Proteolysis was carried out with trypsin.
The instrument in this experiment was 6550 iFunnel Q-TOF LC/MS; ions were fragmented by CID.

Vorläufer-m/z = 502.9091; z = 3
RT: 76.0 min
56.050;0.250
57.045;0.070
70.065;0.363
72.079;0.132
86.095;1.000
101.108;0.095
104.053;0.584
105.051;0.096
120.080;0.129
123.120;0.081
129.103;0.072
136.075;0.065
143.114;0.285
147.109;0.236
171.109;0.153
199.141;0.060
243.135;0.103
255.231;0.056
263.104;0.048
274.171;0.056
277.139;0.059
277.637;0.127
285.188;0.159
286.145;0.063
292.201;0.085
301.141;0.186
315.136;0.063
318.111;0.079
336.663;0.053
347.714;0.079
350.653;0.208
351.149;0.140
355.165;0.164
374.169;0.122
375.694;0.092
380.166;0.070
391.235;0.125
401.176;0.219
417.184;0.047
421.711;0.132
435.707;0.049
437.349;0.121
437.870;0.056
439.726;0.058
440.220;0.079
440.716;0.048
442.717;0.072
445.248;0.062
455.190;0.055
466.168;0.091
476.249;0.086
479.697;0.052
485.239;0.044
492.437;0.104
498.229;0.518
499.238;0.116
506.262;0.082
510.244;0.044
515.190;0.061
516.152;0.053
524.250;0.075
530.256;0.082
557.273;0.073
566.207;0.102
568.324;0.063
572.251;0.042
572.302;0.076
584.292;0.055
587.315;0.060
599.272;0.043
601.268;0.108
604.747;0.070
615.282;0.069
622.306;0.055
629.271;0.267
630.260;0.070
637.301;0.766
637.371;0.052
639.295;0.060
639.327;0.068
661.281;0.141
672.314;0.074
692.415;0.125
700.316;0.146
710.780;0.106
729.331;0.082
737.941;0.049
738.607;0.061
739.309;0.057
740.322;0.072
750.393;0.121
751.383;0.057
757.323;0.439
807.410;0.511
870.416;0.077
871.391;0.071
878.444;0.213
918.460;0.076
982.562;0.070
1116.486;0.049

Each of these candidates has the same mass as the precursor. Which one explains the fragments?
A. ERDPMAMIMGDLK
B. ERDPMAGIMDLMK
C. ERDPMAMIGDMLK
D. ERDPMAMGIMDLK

It is B, ERDPMAGIMDLMK. Matched b and y ions: 9 for A, 19 for B, 12 for C and 10 for D.

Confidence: near certain
Annotation:
immonium P: 70.07
immonium L/I: 86.10
immonium K: 101.11
immonium M: 104.05
y1-H2O: 129.10
b5(2+): 315.14
b6(2+): 350.65
y6(2+): 375.69
y3: 391.24
b3: 401.18
b8(2+): 435.71
y8(2+): 439.73
b4: 498.23
y4: 506.26
b11(2+): 615.28
b5: 629.27
y5: 637.30
a6: 672.31
b6: 700.32
a7: 729.33
b7-H2O: 739.31
y6: 750.39
b7: 757.32
y7: 807.41
b8: 870.42
y8: 878.44
b10: 1116.49